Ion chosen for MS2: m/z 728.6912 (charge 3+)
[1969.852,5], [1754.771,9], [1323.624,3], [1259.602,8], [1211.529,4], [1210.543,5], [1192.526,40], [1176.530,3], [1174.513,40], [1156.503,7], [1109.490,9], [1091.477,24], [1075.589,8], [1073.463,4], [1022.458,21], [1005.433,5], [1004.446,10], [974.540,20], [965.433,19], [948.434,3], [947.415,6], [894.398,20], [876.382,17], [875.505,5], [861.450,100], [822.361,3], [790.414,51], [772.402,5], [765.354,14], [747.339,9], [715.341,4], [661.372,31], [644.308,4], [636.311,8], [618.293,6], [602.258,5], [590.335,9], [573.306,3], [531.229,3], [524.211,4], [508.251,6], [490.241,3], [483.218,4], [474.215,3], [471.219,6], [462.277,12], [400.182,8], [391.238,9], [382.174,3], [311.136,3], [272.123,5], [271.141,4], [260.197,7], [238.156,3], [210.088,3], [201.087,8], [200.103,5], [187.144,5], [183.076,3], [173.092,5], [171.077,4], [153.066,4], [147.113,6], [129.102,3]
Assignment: EAAVHQEEAGSTLAEAQAMLK
Probability correct: 99%
Formula: C91H150N26O34S | Mass error: -0.5 ppm | From protein: Spectrin beta chain, non-erythrocytic 1 isoform X1 (LOC113507246, A0A7E5WZP3) | Protein positions: 3032-3052 | Organism: Trichoplusia ni
Peak labels: y1 at 147.113, y2 at 260.197, y3 at 391.238, y4 at 462.277, y5 at 590.335, y6 at 661.372, y7 at 790.414, y8 at 861.450, y9 at 974.540, y10 at 1075.589, b2 at 201.087, b3 at 272.123, b5 at 508.251, b6 at 636.311, b7 at 765.354, b8 at 894.398, b9 at 965.433, b9^2 at 483.218, b10 at 1022.458, b11 at 1109.490, b12 at 1210.543, b13 at 1323.624, y1-H2O at 129.102, y5-NH3 at 573.306, y7-H2O at 772.402, b2-H2O at 183.076, b5-H2O at 490.241, b7-H2O at 747.339, b8-H2O at 876.382, b9-H2O at 947.415, b9-H2O^2 at 474.215, b10-H2O at 1004.446, b10-NH3 at 1005.433, b11-H2O at 1091.477, b12-H2O at 1192.526, a2 at 173.092, internal AQ at 200.103, internal AQA at 271.141, internal AEAQ at 400.182, internal HQEE at 524.211

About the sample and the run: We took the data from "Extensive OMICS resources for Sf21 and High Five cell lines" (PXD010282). Species in the dataset: Spodoptera frugiperda and Trichoplusia ni. Sample details: strain: High Five; material: cells; extract: tryptic peptides, high pH reversed-phase prefractionated; method: MaxQuant Andromeda peak list, HCD FTMS. Digestion protease: trypsin. These are deconvoluted peaks, so an ion of higher charge, the precursor included, can appear at its 1+ m/z.